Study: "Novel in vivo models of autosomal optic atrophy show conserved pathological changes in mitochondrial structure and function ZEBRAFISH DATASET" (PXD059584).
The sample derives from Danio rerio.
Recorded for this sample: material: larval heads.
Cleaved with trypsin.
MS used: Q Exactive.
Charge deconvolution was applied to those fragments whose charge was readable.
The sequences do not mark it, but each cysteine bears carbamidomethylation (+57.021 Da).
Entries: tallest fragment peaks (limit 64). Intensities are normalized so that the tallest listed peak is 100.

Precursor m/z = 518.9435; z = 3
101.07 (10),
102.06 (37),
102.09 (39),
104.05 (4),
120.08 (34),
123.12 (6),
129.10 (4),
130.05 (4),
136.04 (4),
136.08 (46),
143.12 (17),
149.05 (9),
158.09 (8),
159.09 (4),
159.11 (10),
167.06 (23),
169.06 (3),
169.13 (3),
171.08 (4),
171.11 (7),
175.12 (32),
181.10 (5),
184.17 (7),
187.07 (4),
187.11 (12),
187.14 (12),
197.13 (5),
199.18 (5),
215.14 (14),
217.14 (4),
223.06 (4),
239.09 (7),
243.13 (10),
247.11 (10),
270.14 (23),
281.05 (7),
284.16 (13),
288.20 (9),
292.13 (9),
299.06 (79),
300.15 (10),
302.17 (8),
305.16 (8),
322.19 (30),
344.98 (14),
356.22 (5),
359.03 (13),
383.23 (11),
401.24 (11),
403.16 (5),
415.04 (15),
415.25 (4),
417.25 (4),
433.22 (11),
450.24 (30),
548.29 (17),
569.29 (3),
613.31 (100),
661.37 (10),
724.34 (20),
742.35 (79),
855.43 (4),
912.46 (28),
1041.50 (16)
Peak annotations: {"175.12": "y1", "322.19": "y2", "450.24": "y3", "613.31": "y4", "742.35": "y5", "855.43": "y6", "912.46": "y7", "1041.50": "y8", "187.11": "b2", "401.24": "b4", "158.09": "y1-NH3", "305.16": "y2-NH3", "433.22": "y3-NH3", "724.34": "y5-H2O", "270.14": "b3-H2O", "383.23": "b4-H2O", "159.11": "a2", "143.12": "internal GL-CO", "169.06": "internal EG-H2O", "171.11": "internal GL", "187.07": "internal EG", "187.14": "internal TL-CO", "197.13": "internal TL-H2O", "215.14": "internal TL", "243.13": "internal IE", "284.16": "internal STL-H2O", "292.13": "internal YQ", "300.15": "internal IEG", "302.17": "internal STL", "356.22": "internal LIE", "415.25": "internal STLI", "101.07": "immonium Q", "102.06": "immonium E", "120.08": "immonium F", "136.08": "immonium Y"}
Peptide call: VSTLIEGLEYQFR (very high, 99%)
Elemental formula: C71H111N17O22
Mass error: -0.2 ppm
Share of listed intensity explained: 68%
Cleavages seen: 10 of 12
Taxon: Danio rerio
Observed mass: 1553.809 Da